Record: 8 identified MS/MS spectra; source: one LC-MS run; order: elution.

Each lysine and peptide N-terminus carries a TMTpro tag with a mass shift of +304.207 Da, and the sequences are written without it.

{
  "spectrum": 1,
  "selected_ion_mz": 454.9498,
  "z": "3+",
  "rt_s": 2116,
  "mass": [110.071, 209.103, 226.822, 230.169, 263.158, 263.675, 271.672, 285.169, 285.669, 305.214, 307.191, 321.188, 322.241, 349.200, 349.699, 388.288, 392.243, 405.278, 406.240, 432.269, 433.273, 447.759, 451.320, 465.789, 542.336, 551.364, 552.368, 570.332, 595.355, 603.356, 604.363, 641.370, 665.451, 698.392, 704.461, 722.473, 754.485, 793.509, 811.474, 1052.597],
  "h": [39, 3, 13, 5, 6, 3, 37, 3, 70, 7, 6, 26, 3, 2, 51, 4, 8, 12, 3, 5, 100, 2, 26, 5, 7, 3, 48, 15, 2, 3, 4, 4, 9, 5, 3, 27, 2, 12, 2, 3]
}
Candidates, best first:
  QHAGLTK | almost certain, 99%
Modified residues: only the fixed ones
Formula: C48[13C]14H105N13[15N]4O16
Calculated mass: 1361.8276 Da
Precursor error: -0.0 ppm
Bonds covered: 6 of 6
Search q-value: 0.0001
Peaks accounted for:
110.071	H immonium
209.103	internal HA
285.669	b2++
305.214	whole tag
321.188	b3++
349.699	b4++
405.278	a1
406.240	b5++
433.273	b1
447.759	b6-H2O++
451.320	y1
465.789	y6++
542.336	a2
552.368	y2
570.332	b2
641.370	b3
665.451	y3
698.392	b4
704.461	y4-H2O
722.473	y4
793.509	y5
811.474	b5

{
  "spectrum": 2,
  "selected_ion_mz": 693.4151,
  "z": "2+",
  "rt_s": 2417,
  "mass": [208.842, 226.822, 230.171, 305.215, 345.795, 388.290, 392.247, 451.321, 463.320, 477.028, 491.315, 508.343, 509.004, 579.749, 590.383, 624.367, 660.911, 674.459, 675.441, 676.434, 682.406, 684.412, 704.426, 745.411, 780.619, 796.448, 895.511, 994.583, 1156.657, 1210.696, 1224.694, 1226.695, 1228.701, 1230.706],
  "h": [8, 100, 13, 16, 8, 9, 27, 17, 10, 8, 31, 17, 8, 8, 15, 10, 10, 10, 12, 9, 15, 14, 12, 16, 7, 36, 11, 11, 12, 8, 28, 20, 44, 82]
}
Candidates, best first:
  SVVNSSGK | almost certain, 99%
Modified residues: only the fixed ones
Formula: C47[13C]14H106N12[15N]4O19
Calculated mass: 1384.8171 Da
Precursor error: -1.1 ppm
Bonds covered: 6 of 7
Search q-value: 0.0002
Peaks accounted for:
305.215	whole tag
392.247	b1
451.321	y1
463.320	a2
491.315	b2
508.343	y2
590.383	b3
676.434	a4
682.406	y4
684.412	precursor-H2O++
704.426	b4
796.448	y5
895.511	y6
994.583	y7

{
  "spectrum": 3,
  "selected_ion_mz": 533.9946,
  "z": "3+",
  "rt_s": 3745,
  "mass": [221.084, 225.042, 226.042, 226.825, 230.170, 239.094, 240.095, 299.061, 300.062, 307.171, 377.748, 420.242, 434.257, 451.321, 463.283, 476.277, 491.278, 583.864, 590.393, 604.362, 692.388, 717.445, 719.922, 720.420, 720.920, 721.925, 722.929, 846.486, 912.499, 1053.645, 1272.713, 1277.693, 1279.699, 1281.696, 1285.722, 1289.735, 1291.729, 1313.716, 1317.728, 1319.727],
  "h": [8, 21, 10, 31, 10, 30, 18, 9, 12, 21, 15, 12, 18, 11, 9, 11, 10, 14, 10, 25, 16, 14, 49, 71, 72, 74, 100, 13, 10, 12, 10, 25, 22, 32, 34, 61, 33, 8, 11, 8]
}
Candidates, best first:
  EIGLEFKR | highly likely, 90%
Modified residues: only the fixed ones
Formula: C61[13C]14H124N14[15N]4O19
Calculated mass: 1598.9641 Da
Precursor error: -1.3 ppm
Bonds covered: 5 of 7
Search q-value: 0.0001
Peaks accounted for:
377.748	y3++
434.257	b1
583.864	y7++
590.393	y2-NH3
604.362	b3
717.445	b4
846.486	b5
1053.645	y6

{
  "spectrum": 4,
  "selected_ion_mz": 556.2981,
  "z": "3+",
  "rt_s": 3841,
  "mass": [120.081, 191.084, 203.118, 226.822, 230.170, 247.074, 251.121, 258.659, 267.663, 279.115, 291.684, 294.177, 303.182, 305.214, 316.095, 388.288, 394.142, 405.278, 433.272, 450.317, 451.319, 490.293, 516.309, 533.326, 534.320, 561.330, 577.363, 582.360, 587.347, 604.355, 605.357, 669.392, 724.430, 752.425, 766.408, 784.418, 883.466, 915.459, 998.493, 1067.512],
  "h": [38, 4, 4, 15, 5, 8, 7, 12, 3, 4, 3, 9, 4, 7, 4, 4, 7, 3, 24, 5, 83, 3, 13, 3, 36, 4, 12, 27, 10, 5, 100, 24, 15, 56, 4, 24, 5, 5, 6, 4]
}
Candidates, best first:
  QTAFMDSMK | almost certain, 99%
Modified residues: only the fixed ones
Formula: C60[13C]14H121N13[15N]4O21S2
Calculated mass: 1665.8715 Da
Precursor error: +0.6 ppm
Bonds covered: 8 of 8
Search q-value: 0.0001
Peaks accounted for:
120.081	F immonium
247.074	internal MD
251.121	internal FM-CO
279.115	internal FM
291.684	y2++
305.214	whole tag
394.142	internal FMD
405.278	a1
433.272	b1
451.319	y1
516.309	b2-H2O
534.320	b2
577.363	a3
582.360	y2
587.347	b3-H2O
605.357	b3
669.392	y3
724.430	a4
752.425	b4
766.408	y4-H2O
784.418	y4
883.466	b5
915.459	y5
998.493	b6
1067.512	b7-H2O

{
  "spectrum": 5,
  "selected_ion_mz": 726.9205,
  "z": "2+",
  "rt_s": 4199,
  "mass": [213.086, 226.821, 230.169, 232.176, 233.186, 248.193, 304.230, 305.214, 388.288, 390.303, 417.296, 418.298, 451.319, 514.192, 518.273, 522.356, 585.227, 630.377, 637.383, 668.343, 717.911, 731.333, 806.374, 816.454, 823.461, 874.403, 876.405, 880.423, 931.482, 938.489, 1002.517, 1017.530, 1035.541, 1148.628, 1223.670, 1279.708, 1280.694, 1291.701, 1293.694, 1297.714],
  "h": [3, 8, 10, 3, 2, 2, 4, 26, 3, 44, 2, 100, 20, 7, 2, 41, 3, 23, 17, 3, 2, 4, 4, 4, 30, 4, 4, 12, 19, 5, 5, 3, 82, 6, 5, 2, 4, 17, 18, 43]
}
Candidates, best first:
  LPDWDAK | almost certain, 99%
Modified residues: only the fixed ones
Formula: C55[13C]14H107N11[15N]4O18
Calculated mass: 1451.8270 Da
Precursor error: -0.4 ppm
Bonds covered: 6 of 6
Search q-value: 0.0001
Peaks accounted for:
213.086	internal PD
305.214	whole tag
390.303	a1
418.298	b1
451.319	y1
514.192	internal PDWD
518.273	y6++
522.356	y2
585.227	internal PDWDA
630.377	b3
637.383	y3
717.911	precursor-H2O++
816.454	b4
823.461	y4
931.482	b5
938.489	y5
1002.517	b6
1017.530	y6-H2O
1035.541	y6

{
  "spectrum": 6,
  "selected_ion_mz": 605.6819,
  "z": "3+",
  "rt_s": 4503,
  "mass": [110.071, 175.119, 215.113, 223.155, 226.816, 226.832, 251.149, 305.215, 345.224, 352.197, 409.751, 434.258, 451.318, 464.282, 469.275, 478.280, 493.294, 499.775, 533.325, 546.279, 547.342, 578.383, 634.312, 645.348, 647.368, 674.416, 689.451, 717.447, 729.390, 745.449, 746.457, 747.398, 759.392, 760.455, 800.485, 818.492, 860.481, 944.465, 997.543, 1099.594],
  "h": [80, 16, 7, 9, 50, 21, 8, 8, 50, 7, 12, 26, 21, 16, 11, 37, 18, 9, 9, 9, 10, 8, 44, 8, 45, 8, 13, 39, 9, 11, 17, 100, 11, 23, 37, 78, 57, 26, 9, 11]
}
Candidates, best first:
  ELGITHIISSDLGR | almost certain, 99%
Modified residues: only the fixed ones
Formula: C73[13C]7H136N20[15N]2O25
Calculated mass: 1814.0223 Da
Precursor error: +0.9 ppm
Bonds covered: 9 of 13
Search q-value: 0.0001
Peaks accounted for:
110.071	H immonium
175.119	y1
215.113	y2-NH3
223.155	internal HI-CO
251.149	internal HI
305.215	whole tag
345.224	y3
352.197	internal ITH
434.258	b1
469.275	b6-H2O++
478.280	b6++
547.342	b2
634.312	y6
689.451	a4
717.447	b4
729.390	y7-H2O
747.398	y7
800.485	b5-H2O
818.492	b5
860.481	y8
997.543	y9
Likely interfering peptide: EVNLLGQNVNAWR, charge 3, m/z 606.34; its peaks: b2 533.325, y4 546.279, y5 645.348, b3 647.368, y6 759.392, b4 760.455, y8 944.465

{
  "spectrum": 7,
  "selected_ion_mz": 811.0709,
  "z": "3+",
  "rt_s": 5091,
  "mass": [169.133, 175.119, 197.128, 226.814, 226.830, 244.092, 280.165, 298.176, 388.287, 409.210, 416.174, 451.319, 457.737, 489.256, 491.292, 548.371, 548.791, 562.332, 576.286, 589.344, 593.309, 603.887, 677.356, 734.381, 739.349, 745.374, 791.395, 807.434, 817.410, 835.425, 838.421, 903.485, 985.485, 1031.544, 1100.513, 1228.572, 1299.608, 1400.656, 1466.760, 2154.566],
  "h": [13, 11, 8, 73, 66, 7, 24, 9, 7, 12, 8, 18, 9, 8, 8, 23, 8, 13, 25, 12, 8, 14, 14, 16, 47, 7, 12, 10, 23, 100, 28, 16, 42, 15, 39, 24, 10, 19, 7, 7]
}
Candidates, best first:
  WADGTPVTAQDFVYSWQR | almost certain, 99%
Modified residues: only the fixed ones
Formula: C106[13C]7H160N26[15N]2O32
Calculated mass: 2430.1929 Da
Precursor error: -0.8 ppm
Bonds covered: 15 of 17
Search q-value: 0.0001
Peaks accounted for:
169.133	internal PV-CO
175.119	y1
197.128	internal PV
244.092	internal QD
280.165	internal TPV-H2O
298.176	internal TPV
416.174	internal TAQD
489.256	y3
491.292	b1
562.332	b2
576.286	y4
677.356	b3
734.381	b4
739.349	y5
807.434	a5
817.410	b5-H2O
835.425	b5
838.421	y6
985.485	y7
1031.544	b7
1100.513	y8
1228.572	y9
1299.608	y10
1400.656	y11

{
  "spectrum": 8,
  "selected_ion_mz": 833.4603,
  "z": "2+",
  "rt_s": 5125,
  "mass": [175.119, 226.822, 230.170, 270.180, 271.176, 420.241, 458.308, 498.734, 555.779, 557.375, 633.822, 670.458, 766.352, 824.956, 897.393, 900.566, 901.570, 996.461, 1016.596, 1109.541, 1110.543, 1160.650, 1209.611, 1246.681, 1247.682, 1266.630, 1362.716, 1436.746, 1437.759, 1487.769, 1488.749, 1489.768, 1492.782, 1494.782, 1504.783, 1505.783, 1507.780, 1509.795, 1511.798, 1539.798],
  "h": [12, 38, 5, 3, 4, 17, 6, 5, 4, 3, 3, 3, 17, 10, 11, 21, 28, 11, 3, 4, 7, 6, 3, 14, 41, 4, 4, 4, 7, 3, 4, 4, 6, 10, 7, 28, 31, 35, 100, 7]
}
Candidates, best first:
  DSGSDMVLVGLLR | almost certain, 99%
Modified residues: only the fixed ones
Formula: C65[13C]7H125N17[15N]2O23S
Calculated mass: 1664.9092 Da
Precursor error: -1.9 ppm
Bonds covered: 7 of 12
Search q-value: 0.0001
Peaks accounted for:
175.119	y1
270.180	internal LVG
271.176	y2-NH3
420.241	b1
458.308	y4
557.375	y5
670.458	y6
766.352	b5
897.393	b6
900.566	y8
996.461	b7
1109.541	b8
1246.681	y12

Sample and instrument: The sample was digested using trypsin. Tandem mass spectra were obtained on Orbitrap Fusion Lumos.